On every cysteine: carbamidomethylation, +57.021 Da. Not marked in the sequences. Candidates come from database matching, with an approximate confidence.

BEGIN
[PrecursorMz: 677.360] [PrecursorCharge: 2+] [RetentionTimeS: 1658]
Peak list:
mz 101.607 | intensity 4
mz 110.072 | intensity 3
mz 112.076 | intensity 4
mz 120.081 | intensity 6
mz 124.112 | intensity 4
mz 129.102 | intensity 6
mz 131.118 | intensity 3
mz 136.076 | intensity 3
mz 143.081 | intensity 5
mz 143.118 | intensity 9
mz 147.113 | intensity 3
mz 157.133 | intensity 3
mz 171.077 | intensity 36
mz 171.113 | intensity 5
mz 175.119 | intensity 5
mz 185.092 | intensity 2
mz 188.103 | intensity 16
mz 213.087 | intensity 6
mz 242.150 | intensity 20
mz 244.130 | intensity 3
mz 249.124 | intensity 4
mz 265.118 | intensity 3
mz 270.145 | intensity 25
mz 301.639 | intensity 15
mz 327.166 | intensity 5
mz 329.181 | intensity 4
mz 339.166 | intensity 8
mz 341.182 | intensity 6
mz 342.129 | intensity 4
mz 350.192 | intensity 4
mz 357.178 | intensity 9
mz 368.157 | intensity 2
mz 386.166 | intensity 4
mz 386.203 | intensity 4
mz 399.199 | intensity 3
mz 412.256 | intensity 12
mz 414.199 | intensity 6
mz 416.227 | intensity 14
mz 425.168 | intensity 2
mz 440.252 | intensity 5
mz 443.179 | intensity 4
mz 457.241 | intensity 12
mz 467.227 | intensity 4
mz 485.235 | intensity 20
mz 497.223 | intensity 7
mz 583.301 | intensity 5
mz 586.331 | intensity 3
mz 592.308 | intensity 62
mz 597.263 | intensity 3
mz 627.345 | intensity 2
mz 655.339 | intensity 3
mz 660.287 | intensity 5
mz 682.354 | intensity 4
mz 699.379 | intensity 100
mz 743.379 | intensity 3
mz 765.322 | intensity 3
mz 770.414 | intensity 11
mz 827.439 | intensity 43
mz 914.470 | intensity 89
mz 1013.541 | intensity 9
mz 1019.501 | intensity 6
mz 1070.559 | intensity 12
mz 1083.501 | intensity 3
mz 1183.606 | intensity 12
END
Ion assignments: 175.119 (y1) | 416.227 (y4) | 586.331 (y6) | 699.379 (y7) | 350.192 (y7++) | 171.077 (b2) | 270.145 (b3) | 327.166 (b4) | 655.339 (b8) | 399.199 (y4-NH3) | 682.354 (y7-NH3) | 143.081 (a2) | 242.150 (a3) | 627.345 (a8) | 329.181 (internal-AVGT) | 341.182 (internal-P(+15.99)VGA) | 440.252 (internal-P(+15.99)VGAV)
Peptide: GP(+15.99)VGAVGTP(+15.99)GLPGSR (prob. 0.35)

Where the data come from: Sample species: Xenopus laevis. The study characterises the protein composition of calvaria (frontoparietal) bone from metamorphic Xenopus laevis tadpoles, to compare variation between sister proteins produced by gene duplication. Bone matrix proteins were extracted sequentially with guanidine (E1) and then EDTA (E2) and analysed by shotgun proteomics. Recorded for this sample: material: calvaria bone (frontoparietal); time: stage NF60 (metamorphic tadpole). Digestion: trypsin. Acquisition details: instrument Q Exactive HF-X, fragmentation HCD.